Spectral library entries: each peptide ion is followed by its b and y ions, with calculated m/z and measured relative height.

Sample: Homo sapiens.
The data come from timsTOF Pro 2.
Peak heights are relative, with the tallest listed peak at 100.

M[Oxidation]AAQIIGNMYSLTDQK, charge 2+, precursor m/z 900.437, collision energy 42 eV
219.080,87 <b2>
290.117,44 <b3>
390.198,18 <y3>
418.175,54 <b4>
491.246,89 <y4>
531.260,98 <b5>
604.330,58 <y5>
644.344,100 <b6>
691.362,56 <y6>
701.365,47 <b7>
854.425,53 <y7>
946.448,57 <b9>
1099.509,77 <y9>
1156.530,51 <y10>
1269.614,14 <y11>
1382.698,75 <y12>
1510.757,12 <y13>
1581.794,15 <y14>

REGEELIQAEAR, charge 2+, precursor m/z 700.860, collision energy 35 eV
246.156,75 <y2>
446.236,95 <y4>
472.215,77 <b4>
714.342,70 <b6>
800.462,91 <y7>
827.426,67 <b7>
955.484,24 <b8>
1115.569,64 <y10>
1155.564,100 <b10>

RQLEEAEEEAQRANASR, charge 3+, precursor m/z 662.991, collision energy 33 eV
437.236,54 <y8++>
501.757,100 <y9++>
518.268,79 <y5>
527.294,81 <b4>
557.754,65 <b9++>
566.279,82 <y10++>
656.336,27 <b5>
657.302,72 <b11++>
666.319,89 <y12++>
727.373,44 <b6>
735.353,31 <b12++>
856.416,53 <b7>
863.411,53 <b15++>
906.927,96 <b16++>
915.932,61 <y16++>
985.458,24 <b8>
1114.501,47 <b9>
1185.538,42 <b10>
1313.597,39 <b11>